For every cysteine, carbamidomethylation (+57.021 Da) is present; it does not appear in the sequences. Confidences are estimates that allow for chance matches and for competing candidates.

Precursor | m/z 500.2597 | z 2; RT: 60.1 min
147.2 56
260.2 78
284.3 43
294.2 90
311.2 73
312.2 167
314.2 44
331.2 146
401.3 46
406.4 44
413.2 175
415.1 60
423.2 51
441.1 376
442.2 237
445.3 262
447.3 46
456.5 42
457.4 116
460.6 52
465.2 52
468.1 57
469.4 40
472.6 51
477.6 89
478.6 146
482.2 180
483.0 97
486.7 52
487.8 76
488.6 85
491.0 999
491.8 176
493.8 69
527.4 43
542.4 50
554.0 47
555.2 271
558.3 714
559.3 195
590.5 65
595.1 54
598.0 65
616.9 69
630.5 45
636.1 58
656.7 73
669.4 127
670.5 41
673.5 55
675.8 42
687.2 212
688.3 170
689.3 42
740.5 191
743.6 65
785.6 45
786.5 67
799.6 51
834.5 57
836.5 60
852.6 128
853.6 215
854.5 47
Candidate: (pyro)-QSDQLNALK
How sure: 0.99
Mods: cyclisation to pyroglutamate on the N-terminus; Matched intensity: 43%; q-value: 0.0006; Species: Staphylococcus aureus; Measured neutral mass: 998.505 Da; Stretches of unproven order: Q1-Q4
Peak annotations:
147.2 56 y1
260.2 78 y2
284.3 43 unknown
294.2 90 unknown
311.2 73 unknown
312.2 167 unknown
314.2 44 unknown
331.2 146 y3
401.3 46 unknown
406.4 44 unknown
413.2 175 unknown
415.1 60 unknown
423.2 51 unknown
441.1 376 unknown
442.2 237 unknown
445.3 262 y4
447.3 46 unknown
456.5 42 unknown
457.4 116 unknown
460.6 52 unknown
465.2 52 unknown
468.1 57 unknown
469.4 40 unknown
472.6 51 unknown
477.6 89 unknown
478.6 146 unknown
482.2 180 unknown
483.0 97 unknown
486.7 52 unknown
487.8 76 unknown
488.6 85 unknown
491.0 999 precursor-H2O²⁺
491.8 176 unknown
493.8 69 unknown
527.4 43 unknown
542.4 50 unknown
554.0 47 unknown
555.2 271 b5
558.3 714 y5
559.3 195 y5 13C
590.5 65 unknown
595.1 54 unknown
598.0 65 unknown
616.9 69 unknown
630.5 45 unknown
636.1 58 unknown
656.7 73 unknown
669.4 127 b6 or y6-NH3
670.5 41 unknown
673.5 55 unknown
675.8 42 unknown
687.2 212 unknown
688.3 170 unknown
689.3 42 unknown
740.5 191 b7
743.6 65 unknown
785.6 45 unknown
786.5 67 unknown
799.6 51 unknown
834.5 57 unknown
836.5 60 b8-NH3
852.6 128 unknown
853.6 215 b8
854.5 47 b8 13C

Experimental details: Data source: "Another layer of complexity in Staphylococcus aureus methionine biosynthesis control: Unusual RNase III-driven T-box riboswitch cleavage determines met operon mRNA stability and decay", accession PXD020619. Biological source: Staphylococcus aureus subsp. aureus str. Newman. The study examines how a T-box riboswitch and RNase III/RNase J-mediated RNA decay control the methionine biosynthesis operon metICFE-mdh in Staphylococcus aureus. For proteomics, bacteria grown in chemically defined medium without methionine were given methionine and sampled over time, both for label-free protein quantification and for protein half-life determination by a SILAC-style heavy/light arginine and lysine medium switch. Conditions of this sample: strain: Newman; material: cells; medium: chemically defined medium without methionine; treatment: methionine addition after methionine deprivation; dose: 10 mM methionine; time: 240 min after methionine addition; method: Orbitrap Elite, label-free. Proteolysis was carried out with trypsin. Fragmentation technique: CID. The fragment scans are low resolution (about ±0.5 m/z).